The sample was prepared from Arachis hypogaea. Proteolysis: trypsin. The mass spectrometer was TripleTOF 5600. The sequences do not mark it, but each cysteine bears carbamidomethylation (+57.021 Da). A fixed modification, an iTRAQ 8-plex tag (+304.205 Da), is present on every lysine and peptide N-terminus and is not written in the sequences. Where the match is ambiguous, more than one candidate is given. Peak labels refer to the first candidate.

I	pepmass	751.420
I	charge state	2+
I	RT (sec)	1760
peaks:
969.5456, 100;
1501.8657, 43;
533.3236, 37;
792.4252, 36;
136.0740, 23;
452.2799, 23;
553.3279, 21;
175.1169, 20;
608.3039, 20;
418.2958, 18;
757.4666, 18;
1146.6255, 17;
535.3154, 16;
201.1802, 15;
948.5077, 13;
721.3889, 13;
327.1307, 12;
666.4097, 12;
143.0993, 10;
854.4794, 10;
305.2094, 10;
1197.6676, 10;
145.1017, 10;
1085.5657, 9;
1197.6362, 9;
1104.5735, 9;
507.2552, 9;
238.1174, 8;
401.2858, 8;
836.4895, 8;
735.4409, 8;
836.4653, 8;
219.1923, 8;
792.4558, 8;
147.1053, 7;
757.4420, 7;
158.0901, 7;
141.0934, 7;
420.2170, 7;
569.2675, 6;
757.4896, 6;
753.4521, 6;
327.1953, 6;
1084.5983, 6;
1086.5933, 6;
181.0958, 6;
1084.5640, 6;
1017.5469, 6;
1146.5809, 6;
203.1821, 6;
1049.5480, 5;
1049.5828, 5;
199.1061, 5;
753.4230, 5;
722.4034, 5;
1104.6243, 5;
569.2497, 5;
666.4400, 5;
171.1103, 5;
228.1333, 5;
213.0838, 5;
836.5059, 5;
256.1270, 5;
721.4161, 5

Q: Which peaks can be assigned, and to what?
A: 175.1169 y1 +R, 401.2858 y3 +IL, 757.4666 y6 +NIE, 969.5456 y8 +PD, 1084.5640 y9 +D, 418.2958 b1 +I, 533.3236 b2 +D, 158.0901 y1-NH3, 854.4794 y7-H2O, 1197.6362 b8-NH3, 327.1307 internal PDN

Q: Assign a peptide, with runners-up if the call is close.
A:
  IDPDNIEILR (almost certain)